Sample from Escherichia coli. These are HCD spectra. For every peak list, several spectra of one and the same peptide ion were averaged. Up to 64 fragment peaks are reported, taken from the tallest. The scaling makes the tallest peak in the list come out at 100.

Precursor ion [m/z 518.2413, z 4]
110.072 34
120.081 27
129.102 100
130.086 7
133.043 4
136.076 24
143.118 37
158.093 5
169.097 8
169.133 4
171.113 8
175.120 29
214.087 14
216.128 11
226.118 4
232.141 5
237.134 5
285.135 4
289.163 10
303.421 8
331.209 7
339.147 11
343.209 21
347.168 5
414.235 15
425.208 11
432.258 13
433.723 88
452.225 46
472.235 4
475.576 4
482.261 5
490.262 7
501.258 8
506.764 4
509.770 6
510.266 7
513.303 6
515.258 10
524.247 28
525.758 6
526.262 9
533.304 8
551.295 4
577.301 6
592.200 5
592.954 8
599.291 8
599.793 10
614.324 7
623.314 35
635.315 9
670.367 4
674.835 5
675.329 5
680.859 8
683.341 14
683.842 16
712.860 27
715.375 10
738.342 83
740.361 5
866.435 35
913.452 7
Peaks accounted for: 110.072 = immonium H, 120.081 = immonium F, 133.043 = immonium C(cam), 158.093 = y1-NH3, 175.120 = y1, 232.141 = y2, 331.209 = y3, 432.258 = y4, 525.758 = y9(2+), 533.304 = y5, 592.200 = b4, 599.291 = y10(2+), 599.793 = y10(2+) iso1, 670.367 = y6, 674.835 = y12-NH3(2+), 675.329 = y12-NH3(2+) iso1, 683.341 = y12(2+), 683.842 = y12(2+) iso1, 738.342 = b6-CH4SO, 913.452 = y8
Ranking:
1. FM[+15.9949]HC[+57.0215]LPAFHNEHTTVGR: 99%
Mods: oxidation on M2 and carbamidomethylation on C4
Chemical formula: C90H132N28O25S2
Explained intensity: 30%
Order not shown by the fragments: F1-C4, P6-A7, N10-E11